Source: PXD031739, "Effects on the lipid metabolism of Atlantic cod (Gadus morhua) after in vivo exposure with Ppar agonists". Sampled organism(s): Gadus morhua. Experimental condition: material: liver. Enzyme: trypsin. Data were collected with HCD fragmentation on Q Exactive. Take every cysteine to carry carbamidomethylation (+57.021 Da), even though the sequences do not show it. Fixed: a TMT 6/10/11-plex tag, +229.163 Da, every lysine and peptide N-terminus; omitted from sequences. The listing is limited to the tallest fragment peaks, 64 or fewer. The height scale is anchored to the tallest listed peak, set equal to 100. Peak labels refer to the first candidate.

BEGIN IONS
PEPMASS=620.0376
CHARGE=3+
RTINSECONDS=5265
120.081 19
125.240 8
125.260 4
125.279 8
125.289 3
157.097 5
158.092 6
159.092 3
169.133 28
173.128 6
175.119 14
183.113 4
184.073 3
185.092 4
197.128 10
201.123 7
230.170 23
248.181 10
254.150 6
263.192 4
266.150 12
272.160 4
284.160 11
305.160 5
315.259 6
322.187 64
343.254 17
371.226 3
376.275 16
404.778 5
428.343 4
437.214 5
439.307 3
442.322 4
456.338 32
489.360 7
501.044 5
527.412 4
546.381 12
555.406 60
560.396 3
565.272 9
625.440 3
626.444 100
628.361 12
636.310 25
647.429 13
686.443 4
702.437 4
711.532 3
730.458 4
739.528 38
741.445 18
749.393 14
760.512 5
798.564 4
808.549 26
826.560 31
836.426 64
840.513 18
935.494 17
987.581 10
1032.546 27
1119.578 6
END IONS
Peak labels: 175.119 -> y1+; 322.187 -> y2+; 437.214 -> y3+; 565.272 -> y4+; 636.310 -> y5+; 749.393 -> y6+; 836.426 -> y7+; 935.494 -> y8+; 1032.546 -> y9+; 1119.578 -> y10+; 343.254 -> b1+; 456.338 -> b2+; 555.406 -> b3+; 626.444 -> b4+; 739.528 -> b5+; 826.560 -> b6+; 158.092 -> y1-NH3+; 305.160 -> y2-NH3+; 808.549 -> b6-H2O+; 315.259 -> a1+; 428.343 -> a2+; 527.412 -> a3+; 711.532 -> a5+; 798.564 -> a6+; 157.097 -> SP-CO internal; 169.133 -> PV-CO internal; 173.128 -> LS-CO internal; 183.113 -> LS-H2O internal; 185.092 -> SP internal; 197.128 -> PV internal; 201.123 -> LS internal; 254.150 -> ALS-H2O internal; 266.150 -> SPV-H2O internal; 272.160 -> ALS internal; 284.160 -> SPV internal; 371.226 -> VALS internal; 120.081 -> Imm-F; 230.170 -> cleaved tag
Candidate sequences:
* LLVALSPVSLAQDFR (prob. 99%)
Elemental formula: C83[13C]4H145N20[15N]O23 | Mass error: -0.9 ppm | Explained intensity: 79% | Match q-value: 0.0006 | From protein: 26S proteasome non-ATPase regulatory subunit 5 (A0A8C4ZMC8) | Residues: 71-85 | Species: Gadus morhua | Precursor neutral mass: 1857.091 Da
Probable co-eluting peptide: INGNLVFLITGIK [z=3] - 376.275 -> y1+; 489.360 -> y2+; 546.381 -> y3+; 628.361 -> b4+; 647.429 -> y4+; 741.445 -> b5+; 760.512 -> y5+; 840.513 -> b6+; 987.581 -> b7+